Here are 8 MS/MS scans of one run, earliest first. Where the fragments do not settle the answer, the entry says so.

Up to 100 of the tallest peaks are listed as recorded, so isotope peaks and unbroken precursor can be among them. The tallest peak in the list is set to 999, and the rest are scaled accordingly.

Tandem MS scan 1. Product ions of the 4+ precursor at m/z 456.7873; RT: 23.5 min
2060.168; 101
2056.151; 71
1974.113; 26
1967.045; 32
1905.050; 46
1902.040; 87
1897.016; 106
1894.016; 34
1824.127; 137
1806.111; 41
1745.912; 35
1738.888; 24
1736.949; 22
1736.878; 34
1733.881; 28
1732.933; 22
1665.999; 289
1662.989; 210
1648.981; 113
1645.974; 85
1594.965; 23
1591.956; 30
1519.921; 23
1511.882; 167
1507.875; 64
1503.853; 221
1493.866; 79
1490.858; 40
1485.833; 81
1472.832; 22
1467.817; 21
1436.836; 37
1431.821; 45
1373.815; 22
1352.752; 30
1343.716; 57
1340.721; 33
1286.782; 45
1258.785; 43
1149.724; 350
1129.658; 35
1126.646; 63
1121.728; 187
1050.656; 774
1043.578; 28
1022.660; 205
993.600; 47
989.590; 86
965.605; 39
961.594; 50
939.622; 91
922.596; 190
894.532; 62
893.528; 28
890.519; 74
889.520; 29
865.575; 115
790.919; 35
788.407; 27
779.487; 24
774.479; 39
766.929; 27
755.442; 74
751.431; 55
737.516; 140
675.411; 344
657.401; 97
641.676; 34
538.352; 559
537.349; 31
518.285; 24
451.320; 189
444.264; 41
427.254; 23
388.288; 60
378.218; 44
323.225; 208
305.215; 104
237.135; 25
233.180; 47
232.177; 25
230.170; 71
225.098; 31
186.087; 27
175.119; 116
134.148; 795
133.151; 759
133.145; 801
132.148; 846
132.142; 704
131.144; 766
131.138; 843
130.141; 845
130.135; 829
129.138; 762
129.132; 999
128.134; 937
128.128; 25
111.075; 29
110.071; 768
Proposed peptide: [TMTpro]-K[TMTpro]QGQVHSK[TMTpro]
Chance of being right: 99%
Calculated mass: 1823.1199 Da
Backbone bonds with an ion: 7 of 7
Fragment matches: y1 = 451.320 | y2 = 538.352 | y3 = 675.411 | y4 = 774.479 | b1 = 737.516 | b2 = 865.575 | b3 = 922.596 | b4 = 1050.656 | b5 = 1149.724 | b6 = 1286.782 | b7 = 1373.815 | y3-H2O = 657.401 | a4 = 1022.660 | a5 = 1121.728 | a6 = 1258.785 | precursor = 1824.127 | internal QG = 186.087 | internal HS = 225.098 | internal VH = 237.135 | immonium H = 110.071 | cleaved tag = 305.215 | tag reporter = 128.128 | tag reporter = 128.134 | tag reporter = 129.132 | tag reporter = 129.138 | tag reporter = 130.135 | tag reporter = 130.141 | tag reporter = 131.138 | tag reporter = 131.144 | tag reporter = 132.142 | tag reporter = 132.148 | tag reporter = 133.145 | tag reporter = 133.151 | tag reporter = 134.148 | immonium H iso1 = 111.075

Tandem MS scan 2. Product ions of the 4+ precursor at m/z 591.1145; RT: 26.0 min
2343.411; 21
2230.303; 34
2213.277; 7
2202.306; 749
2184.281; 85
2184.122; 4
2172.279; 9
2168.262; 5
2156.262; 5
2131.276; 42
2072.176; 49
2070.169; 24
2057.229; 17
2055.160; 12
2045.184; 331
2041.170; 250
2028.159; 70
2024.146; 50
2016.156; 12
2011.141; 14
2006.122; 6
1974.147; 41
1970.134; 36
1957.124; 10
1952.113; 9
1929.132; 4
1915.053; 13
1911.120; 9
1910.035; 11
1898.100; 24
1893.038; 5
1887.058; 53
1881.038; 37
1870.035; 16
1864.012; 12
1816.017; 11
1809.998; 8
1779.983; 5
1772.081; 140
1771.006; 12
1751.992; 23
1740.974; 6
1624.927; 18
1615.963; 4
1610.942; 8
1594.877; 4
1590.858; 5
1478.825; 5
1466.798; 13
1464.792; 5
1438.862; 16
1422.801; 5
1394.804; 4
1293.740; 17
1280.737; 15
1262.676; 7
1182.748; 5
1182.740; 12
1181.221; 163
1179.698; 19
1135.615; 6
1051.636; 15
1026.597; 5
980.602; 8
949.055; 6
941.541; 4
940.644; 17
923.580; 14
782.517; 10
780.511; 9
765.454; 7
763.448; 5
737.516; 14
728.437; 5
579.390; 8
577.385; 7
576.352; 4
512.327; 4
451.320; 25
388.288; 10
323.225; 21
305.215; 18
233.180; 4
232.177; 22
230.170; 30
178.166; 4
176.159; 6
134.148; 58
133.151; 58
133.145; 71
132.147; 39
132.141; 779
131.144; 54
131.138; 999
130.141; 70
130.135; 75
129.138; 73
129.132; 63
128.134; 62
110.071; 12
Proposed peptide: [TMTpro]-K[TMTpro]GEGAQNQGK[TMTpro]K[TMTpro]
Chance of being right: 90%
Calculated mass: 2360.4282 Da
Backbone bonds with an ion: 9 of 10
Fragment matches: y1 = 451.320 | y3 = 940.644 | y5 = 1182.740 | y8 = 1438.862 | y10 = 1624.927 | b1 = 737.516 | b3 = 923.580 | b4 = 980.602 | b5 = 1051.636 | b6 = 1179.698 | b7 = 1293.740 | b9 = 1478.825 | b10 = 1911.120 | precursor^2+ = 1181.221 | cleaved tag = 305.215 | tag reporter = 128.134 | tag reporter = 129.132 | tag reporter = 129.138 | tag reporter = 130.135 | tag reporter = 130.141 | tag reporter = 131.138 | tag reporter = 131.144 | tag reporter = 132.141 | tag reporter = 132.147 | tag reporter = 133.145 | tag reporter = 133.151 | tag reporter = 134.148

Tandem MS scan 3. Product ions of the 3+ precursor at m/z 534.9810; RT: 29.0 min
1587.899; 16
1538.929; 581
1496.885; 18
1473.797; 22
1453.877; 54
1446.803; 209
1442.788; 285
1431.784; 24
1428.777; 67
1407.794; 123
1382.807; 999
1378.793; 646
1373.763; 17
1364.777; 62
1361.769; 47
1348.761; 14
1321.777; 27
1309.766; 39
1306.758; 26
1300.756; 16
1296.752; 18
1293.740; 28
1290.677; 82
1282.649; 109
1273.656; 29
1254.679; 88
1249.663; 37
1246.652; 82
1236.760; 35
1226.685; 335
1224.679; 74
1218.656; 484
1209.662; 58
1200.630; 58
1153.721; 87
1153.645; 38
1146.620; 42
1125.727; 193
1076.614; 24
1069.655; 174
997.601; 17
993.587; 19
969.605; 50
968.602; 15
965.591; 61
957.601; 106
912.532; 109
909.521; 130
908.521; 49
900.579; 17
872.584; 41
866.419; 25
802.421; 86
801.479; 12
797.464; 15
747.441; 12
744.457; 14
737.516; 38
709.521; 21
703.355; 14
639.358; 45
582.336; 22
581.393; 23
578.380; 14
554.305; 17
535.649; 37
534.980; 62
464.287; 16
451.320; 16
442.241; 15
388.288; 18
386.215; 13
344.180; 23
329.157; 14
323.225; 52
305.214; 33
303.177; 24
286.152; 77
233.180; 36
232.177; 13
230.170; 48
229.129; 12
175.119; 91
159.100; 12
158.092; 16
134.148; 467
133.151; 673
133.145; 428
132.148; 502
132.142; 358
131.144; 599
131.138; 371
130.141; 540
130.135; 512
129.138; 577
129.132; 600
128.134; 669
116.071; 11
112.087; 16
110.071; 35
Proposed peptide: [TMTpro]-K[TMTpro]YGPVM[Oxidation]QR
Chance of being right: 90%
Calculated mass: 1601.9209 Da
Backbone bonds with an ion: 6 of 7
Fragment matches: y1 = 175.119 | y2 = 303.177 | y6 = 703.355 | y7 = 866.419 | b1 = 737.516 | b2 = 900.579 | b3 = 957.601 | b5 = 1153.721 | b6 = 1300.756 | y1-NH3 = 158.092 | y2-NH3 = 286.152 | y3-CH4SO = 386.215 | y5-CH4SO = 582.336 | y6-CH4SO = 639.358 | y7-CH4SO = 802.421 | b6-CH4SO = 1236.760 | a1 = 709.521 | a2 = 872.584 | a5 = 1125.727 | precursor^3+ = 534.980 | immonium R-NH3 = 112.087 | cleaved tag = 305.214 | tag reporter = 128.134 | tag reporter = 129.132 | tag reporter = 129.138 | tag reporter = 130.135 | tag reporter = 130.141 | tag reporter = 131.138 | tag reporter = 131.144 | tag reporter = 132.142 | tag reporter = 132.148 | tag reporter = 133.145 | tag reporter = 133.151 | tag reporter = 134.148

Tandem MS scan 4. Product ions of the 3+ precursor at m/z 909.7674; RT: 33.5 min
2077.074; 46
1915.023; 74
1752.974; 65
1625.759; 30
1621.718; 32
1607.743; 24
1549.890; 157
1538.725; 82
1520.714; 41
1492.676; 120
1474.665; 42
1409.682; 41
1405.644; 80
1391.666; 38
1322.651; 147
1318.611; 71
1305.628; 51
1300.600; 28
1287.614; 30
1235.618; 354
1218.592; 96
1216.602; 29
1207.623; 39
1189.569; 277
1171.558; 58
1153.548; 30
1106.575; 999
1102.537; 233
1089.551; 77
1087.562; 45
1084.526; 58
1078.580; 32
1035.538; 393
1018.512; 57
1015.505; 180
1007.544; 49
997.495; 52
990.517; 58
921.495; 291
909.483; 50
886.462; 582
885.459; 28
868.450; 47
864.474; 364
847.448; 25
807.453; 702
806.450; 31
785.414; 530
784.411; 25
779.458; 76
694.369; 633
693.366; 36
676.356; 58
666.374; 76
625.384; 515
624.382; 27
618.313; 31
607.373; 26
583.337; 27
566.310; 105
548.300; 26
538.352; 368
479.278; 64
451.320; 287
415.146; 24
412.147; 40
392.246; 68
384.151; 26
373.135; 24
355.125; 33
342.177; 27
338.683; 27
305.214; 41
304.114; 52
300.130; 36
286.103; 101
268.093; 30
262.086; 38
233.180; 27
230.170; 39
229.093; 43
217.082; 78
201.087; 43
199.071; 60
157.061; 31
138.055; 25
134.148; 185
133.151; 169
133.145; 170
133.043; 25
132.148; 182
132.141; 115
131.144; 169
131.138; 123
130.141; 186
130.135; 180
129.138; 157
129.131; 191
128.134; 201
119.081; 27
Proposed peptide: [TMTpro]-SSSQLGGNAESSESSETC[Carbamidomethyl]SSK[TMTpro]
Chance of being right: 99%
Calculated mass: 2726.2798 Da
Backbone bonds with an ion: 20 of 20
Fragment matches: y1 = 451.320 | y2 = 538.352 | y3 = 625.384 | y4 = 785.414 | y5 = 886.462 | y6 = 1015.505 | y7 = 1102.537 | y8 = 1189.569 | y9 = 1318.611 | y10 = 1405.644 | y11 = 1492.676 | y12 = 1621.718 | b1 = 392.246 | b2 = 479.278 | b3 = 566.310 | b4 = 694.369 | b5 = 807.453 | b6 = 864.474 | b7 = 921.495 | b8 = 1035.538 | b9 = 1106.575 | b10 = 1235.618 | b11 = 1322.651 | b12 = 1409.682 | b13 = 1538.725 | b14 = 1625.759 | y3-H2O = 607.373 | y5-H2O = 868.450 | y6-H2O = 997.495 | y7-H2O = 1084.526 | y8-H2O = 1171.558 | y9-H2O = 1300.600 | y11-H2O = 1474.665 | b3-H2O = 548.300 | b4-H2O = 676.356 | b6-NH3 = 847.448 | b8-NH3 = 1018.512 | b9-NH3 = 1089.551 | b10-NH3 = 1218.592 | b11-NH3 = 1305.628 | b12-H2O = 1391.666 | b13-H2O = 1520.714 | b14-H2O = 1607.743 | a4 = 666.374 | a5 = 779.458 | a8 = 1007.544 | a9 = 1078.580 | a10 = 1207.623 | internal ES-H2O = 199.071 | internal AE = 201.087 | internal ES = 217.082 | internal GGN = 229.093 | internal TC[Carbamidomethyl] = 262.086 | internal ESS-H2O = 286.103 | internal GGNA = 300.130 | internal ESS = 304.114 | internal LGGN = 342.177 | immonium C(cam) = 133.043 | cleaved tag = 305.214 | tag reporter = 128.134 | tag reporter = 129.131 | tag reporter = 129.138 | tag reporter = 130.135 | tag reporter = 130.141 | tag reporter = 131.138 | tag reporter = 131.144 | tag reporter = 132.141 | tag reporter = 132.148 | tag reporter = 133.145 | tag reporter = 133.151 | tag reporter = 134.148

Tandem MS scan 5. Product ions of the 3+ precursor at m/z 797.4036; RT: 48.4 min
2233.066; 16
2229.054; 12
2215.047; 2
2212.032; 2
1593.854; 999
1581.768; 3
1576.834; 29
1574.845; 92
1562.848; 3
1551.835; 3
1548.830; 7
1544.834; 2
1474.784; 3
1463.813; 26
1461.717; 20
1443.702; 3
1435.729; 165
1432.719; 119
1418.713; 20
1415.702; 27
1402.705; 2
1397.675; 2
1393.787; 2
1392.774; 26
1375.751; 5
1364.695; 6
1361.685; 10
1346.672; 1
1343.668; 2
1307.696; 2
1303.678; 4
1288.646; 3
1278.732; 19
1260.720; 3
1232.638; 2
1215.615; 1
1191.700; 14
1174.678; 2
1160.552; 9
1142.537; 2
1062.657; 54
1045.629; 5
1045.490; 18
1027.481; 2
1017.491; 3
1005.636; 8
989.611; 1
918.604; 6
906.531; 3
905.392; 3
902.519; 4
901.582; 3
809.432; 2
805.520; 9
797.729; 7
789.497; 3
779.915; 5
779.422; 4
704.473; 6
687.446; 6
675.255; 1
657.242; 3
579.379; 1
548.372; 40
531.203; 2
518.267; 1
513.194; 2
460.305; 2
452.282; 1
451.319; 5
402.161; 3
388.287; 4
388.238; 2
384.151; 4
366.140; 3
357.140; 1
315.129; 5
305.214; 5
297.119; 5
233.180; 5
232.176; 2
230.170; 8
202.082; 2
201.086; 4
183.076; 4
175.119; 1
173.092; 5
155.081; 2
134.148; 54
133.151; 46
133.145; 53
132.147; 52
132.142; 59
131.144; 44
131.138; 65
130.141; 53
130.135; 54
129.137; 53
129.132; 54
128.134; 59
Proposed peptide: [TMTpro]-FLEDEK[TMTpro]DEEENQTR
Chance of being right: 60%
Not ruled out: none of these [40%]
Fragment matches: y1 = 175.119 | y4 = 518.267 | y7 = 905.392 | y10 = 1581.768 | b1 = 452.282 | b4 = 809.432 | cleaved tag = 305.214 | tag reporter = 128.134 | tag reporter = 129.132 | tag reporter = 129.137 | tag reporter = 130.135 | tag reporter = 130.141 | tag reporter = 131.138 | tag reporter = 131.144 | tag reporter = 132.142 | tag reporter = 132.147 | tag reporter = 133.145 | tag reporter = 133.151 | tag reporter = 134.148

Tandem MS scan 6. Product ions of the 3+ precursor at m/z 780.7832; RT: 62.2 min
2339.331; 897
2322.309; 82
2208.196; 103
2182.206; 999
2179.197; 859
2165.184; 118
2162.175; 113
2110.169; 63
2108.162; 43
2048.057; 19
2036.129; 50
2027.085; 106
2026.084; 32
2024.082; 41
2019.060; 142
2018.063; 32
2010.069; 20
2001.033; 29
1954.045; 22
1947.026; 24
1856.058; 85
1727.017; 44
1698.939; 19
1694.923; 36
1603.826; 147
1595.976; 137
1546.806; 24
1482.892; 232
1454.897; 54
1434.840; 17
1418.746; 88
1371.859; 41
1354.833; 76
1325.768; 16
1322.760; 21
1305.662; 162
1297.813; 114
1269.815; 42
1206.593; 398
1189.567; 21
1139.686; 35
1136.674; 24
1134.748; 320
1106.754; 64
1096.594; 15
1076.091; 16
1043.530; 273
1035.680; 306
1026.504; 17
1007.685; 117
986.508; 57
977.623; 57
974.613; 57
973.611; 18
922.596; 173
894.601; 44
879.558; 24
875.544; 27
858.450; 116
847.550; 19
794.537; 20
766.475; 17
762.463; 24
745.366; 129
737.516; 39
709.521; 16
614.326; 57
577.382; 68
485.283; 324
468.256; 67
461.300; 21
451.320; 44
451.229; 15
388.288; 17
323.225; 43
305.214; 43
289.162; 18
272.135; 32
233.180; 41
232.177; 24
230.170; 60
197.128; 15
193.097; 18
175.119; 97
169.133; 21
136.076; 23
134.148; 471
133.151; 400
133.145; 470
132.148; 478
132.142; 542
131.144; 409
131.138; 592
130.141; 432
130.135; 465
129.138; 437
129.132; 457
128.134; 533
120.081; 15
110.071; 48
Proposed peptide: [TMTpro]-K[TMTpro]GQLVYGQLMEPVNR
Chance of being right: 99%
Calculated mass: 2339.3281 Da
Backbone bonds with an ion: 13 of 14
Fragment matches: y1 = 175.119 | y2 = 289.162 | y4 = 485.283 | y5 = 614.326 | y6 = 745.366 | y7 = 858.450 | y8 = 986.508 | y9 = 1043.530 | y10 = 1206.593 | y11 = 1305.662 | y12 = 1418.746 | y13 = 1546.806 | y14 = 1603.826 | b1 = 737.516 | b2 = 794.537 | b3 = 922.596 | b4 = 1035.680 | b5 = 1134.748 | b6 = 1297.813 | b7 = 1354.833 | b8 = 1482.892 | b9 = 1595.976 | b10 = 1727.017 | b11 = 1856.058 | y2-NH3 = 272.135 | y4-NH3 = 468.256 | y9-NH3 = 1026.504 | y10-NH3 = 1189.567 | a1 = 709.521 | a3 = 894.601 | a4 = 1007.685 | a5 = 1106.754 | a6 = 1269.815 | a8 = 1454.897 | internal PV-CO = 169.133 | internal PV = 197.128 | immonium Y = 136.076 | cleaved tag = 305.214 | tag reporter = 128.134 | tag reporter = 129.132 | tag reporter = 129.138 | tag reporter = 130.135 | tag reporter = 130.141 | tag reporter = 131.138 | tag reporter = 131.144 | tag reporter = 132.142 | tag reporter = 132.148 | tag reporter = 133.145 | tag reporter = 133.151 | tag reporter = 134.148

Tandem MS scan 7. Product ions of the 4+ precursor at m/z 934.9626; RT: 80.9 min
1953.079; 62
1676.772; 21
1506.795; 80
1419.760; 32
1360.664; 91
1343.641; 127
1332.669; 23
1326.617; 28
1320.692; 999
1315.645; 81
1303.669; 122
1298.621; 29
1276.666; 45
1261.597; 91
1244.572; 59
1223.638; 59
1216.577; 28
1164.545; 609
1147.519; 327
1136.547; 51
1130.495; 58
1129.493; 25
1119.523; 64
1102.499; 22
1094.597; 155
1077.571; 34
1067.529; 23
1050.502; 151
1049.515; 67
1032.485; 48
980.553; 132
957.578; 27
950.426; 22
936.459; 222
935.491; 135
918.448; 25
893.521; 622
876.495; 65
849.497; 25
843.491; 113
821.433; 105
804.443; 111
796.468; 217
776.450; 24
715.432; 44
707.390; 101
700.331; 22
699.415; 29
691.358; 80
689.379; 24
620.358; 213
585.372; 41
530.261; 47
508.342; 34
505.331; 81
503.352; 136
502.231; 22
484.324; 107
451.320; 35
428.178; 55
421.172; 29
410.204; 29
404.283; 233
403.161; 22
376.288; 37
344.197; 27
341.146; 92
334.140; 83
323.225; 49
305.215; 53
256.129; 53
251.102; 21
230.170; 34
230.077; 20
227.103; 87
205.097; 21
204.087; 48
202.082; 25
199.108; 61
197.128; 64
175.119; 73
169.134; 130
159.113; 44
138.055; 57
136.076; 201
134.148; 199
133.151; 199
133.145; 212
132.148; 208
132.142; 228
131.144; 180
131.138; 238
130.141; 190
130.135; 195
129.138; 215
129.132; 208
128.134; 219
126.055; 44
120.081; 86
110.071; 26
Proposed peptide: [TMTpro]-VTDSNDNNPVFGESTYSVSVPENSPPNTPVIR
Chance of being right: 99%
Calculated mass: 3735.8189 Da
Backbone bonds with an ion: 21 of 31
Fragment matches: y1 = 175.119 | y4 = 484.324 | y5 = 585.372 | y6 = 699.415 | y7 = 796.468 | y8 = 893.521 | y9 = 980.553 | y10 = 1094.597 | y11 = 1223.638 | y12 = 1320.692 | y13 = 1419.760 | y14 = 1506.795 | b1 = 404.283 | b2 = 505.331 | b3 = 620.358 | b4 = 707.390 | b5 = 821.433 | b7 = 1050.502 | b8 = 1164.545 | b9 = 1261.597 | b10 = 1360.664 | y8-NH3 = 876.495 | y10-NH3 = 1077.571 | y12-NH3 = 1303.669 | b4-H2O = 689.379 | b6-H2O = 918.448 | b7-H2O = 1032.485 | b8-NH3 = 1147.519 | b9-NH3 = 1244.572 | b10-NH3 = 1343.641 | b13-NH3 = 1676.772 | a1 = 376.288 | a8 = 1136.547 | a10 = 1332.669 | internal PV-CO = 169.134 | internal PV = 197.128 | internal TP = 199.108 | internal SN = 202.082 | internal FG = 205.097 | internal PE = 227.103 | internal ND = 230.077 | internal YS = 251.102 | internal FGE = 334.140 | internal PEN = 341.146 | internal PVF = 344.197 | internal PPNT = 410.204 | internal FGES = 421.172 | internal PENS = 428.178 | internal PVFGE = 530.261 | immonium F = 120.081 | immonium Y = 136.076 | cleaved tag = 305.215 | tag reporter = 128.134 | tag reporter = 129.132 | tag reporter = 129.138 | tag reporter = 130.135 | tag reporter = 130.141 | tag reporter = 131.138 | tag reporter = 131.144 | tag reporter = 132.142 | tag reporter = 132.148 | tag reporter = 133.145 | tag reporter = 133.151 | tag reporter = 134.148

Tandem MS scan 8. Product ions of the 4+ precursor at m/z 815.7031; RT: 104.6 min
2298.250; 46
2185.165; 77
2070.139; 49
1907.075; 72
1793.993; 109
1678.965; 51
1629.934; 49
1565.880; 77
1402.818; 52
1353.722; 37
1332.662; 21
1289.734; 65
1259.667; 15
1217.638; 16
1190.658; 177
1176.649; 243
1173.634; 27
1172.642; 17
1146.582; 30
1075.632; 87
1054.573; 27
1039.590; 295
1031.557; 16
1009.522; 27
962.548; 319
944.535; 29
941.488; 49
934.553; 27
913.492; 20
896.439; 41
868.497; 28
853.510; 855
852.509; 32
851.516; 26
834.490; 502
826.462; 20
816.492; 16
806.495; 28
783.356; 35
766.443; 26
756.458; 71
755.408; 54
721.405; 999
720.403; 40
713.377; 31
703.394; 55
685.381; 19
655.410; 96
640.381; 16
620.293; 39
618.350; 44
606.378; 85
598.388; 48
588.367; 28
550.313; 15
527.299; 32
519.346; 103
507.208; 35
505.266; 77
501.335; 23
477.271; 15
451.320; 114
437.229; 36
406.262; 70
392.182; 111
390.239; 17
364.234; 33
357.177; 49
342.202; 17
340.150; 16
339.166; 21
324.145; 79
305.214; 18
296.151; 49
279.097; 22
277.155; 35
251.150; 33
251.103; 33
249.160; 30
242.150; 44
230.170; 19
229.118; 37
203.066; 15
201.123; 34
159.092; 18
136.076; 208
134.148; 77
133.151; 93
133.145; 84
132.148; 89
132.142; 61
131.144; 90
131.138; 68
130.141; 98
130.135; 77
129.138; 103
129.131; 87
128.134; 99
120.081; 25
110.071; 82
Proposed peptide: [TMTpro]-TLSDLQLDYLDLYLIHWPTGFK[TMTpro]
Chance of being right: 99%
Calculated mass: 3258.7826 Da
Backbone bonds with an ion: 21 of 21
Fragment matches: y1 = 451.320 | y2 = 598.388 | y3 = 655.410 | y4 = 756.458 | y5 = 853.510 | y6 = 1039.590 | y7 = 1176.649 | y8 = 1289.734 | y9 = 1402.818 | y10 = 1565.880 | y11 = 1678.965 | y12 = 1793.993 | y13 = 1907.075 | y14 = 2070.139 | y15 = 2185.165 | y16 = 2298.250 | b1 = 406.262 | b2 = 519.346 | b3 = 606.378 | b4 = 721.405 | b5 = 834.490 | b6 = 962.548 | b7 = 1075.632 | b8 = 1190.658 | b9 = 1353.722 | b2-H2O = 501.335 | b3-H2O = 588.367 | b4-H2O = 703.394 | b6-H2O = 944.535 | b8-H2O = 1172.642 | b8-NH3 = 1173.634 | a5 = 806.495 | a6 = 934.553 | internal LS = 201.123 | internal SD = 203.066 | internal DL = 229.118 | internal LQ = 242.150 | internal YL-CO = 249.160 | internal DY-CO = 251.103 | internal IH = 251.150 | internal YL = 277.155 | internal DY = 279.097 | internal HW-CO = 296.151 | internal HW = 324.145 | internal LDL = 342.202 | internal DLQ = 357.177 | internal LIH = 364.234 | internal LYL = 390.239 | internal LDY = 392.182 | internal IHW = 437.229 | internal LDYL = 505.266 | internal DYLD = 507.208 | internal YLIH = 527.299 | internal LIHW = 550.313 | immonium H = 110.071 | immonium F = 120.081 | immonium Y = 136.076 | immonium W = 159.092 | cleaved tag = 305.214 | tag reporter = 128.134 | tag reporter = 129.131 | tag reporter = 129.138 | tag reporter = 130.135 | tag reporter = 130.141 | tag reporter = 131.138 | tag reporter = 131.144 | tag reporter = 132.142 | tag reporter = 132.148 | tag reporter = 133.145 | tag reporter = 133.151 | tag reporter = 134.148

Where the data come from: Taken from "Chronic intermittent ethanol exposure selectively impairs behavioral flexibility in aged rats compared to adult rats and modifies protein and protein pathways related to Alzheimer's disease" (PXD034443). Origin (species): Rattus norvegicus. Sample conditions: material: hippocampus; time: aged (70 weeks old at start); tmt mix: ethanol gavage and water gavage rats; fraction: 15. Proteins were subjected to digestion with trypsin. The measurements were made on Q Exactive HF.